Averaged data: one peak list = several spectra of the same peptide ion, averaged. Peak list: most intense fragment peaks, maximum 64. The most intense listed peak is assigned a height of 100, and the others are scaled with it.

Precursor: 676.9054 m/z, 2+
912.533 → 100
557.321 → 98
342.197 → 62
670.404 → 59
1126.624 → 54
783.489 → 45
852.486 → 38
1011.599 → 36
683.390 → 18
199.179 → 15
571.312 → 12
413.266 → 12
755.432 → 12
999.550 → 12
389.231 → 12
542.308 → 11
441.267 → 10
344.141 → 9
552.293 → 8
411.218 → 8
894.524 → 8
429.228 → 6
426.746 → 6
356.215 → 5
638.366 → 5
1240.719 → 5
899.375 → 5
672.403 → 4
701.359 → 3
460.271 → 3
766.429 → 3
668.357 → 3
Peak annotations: 389.231 is y3+, 460.271 is y4+, 557.321 is y5+, 670.404 is y6+, 783.489 is y7+, 912.533 is y8+, 1011.599 is y9+, 1126.624 is y10+, 342.197 is b3+, 441.267 is b4+, 683.390 is b6+, 894.524 is y8-H2O+, 552.293 is b5-H2O+, 199.179 is a2+, 413.266 is a4+, 344.141 is int(DVE), 356.215 is int(EIL), 411.218 is int(PALE)
Peptide call: LLDVEILPALEK, probability 99%
Elemental formula: C63H109N13O19 | Monoisotopic mass: 1351.7963 Da | Explained intensity: 82% | Bond coverage: 8 of 11 | Residues the ladder does not order: L10-K12

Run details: The sample is from Zea mays. Precursor fragmentation: CID.